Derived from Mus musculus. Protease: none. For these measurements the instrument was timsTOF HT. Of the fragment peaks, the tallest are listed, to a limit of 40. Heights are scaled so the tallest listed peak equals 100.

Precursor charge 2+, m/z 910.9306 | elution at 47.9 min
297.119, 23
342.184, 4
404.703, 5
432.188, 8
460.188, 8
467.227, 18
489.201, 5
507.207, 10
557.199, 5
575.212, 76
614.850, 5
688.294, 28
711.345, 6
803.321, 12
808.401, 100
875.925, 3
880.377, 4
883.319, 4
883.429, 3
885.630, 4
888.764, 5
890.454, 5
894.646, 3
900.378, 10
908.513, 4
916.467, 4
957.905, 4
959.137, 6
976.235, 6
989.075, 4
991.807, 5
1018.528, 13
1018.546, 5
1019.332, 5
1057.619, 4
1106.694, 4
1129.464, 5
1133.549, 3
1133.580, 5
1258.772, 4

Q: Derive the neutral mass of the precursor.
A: The m/z less the proton mass (1.00728), all multiplied by 2, is 1819.847 Da.

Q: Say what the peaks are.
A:
  467.23 y4+
  711.35 y6+
  808.40 y7+
  1018.53 y9+
  1133.55 y10+
  297.12 b3+
  460.19 b4+
  575.21 b5+
  688.29 b6+
  803.32 b7+
  900.38 b8+
  557.20 b5-H2O+
  432.19 a4+
  342.18 int. PPF
  507.21 int. YDLD

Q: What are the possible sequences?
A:
* [-17.0265]-QGQYDLDPLPPFPDHV - confident, 99%

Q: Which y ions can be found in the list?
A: y4, y6, y7, y9 and y10.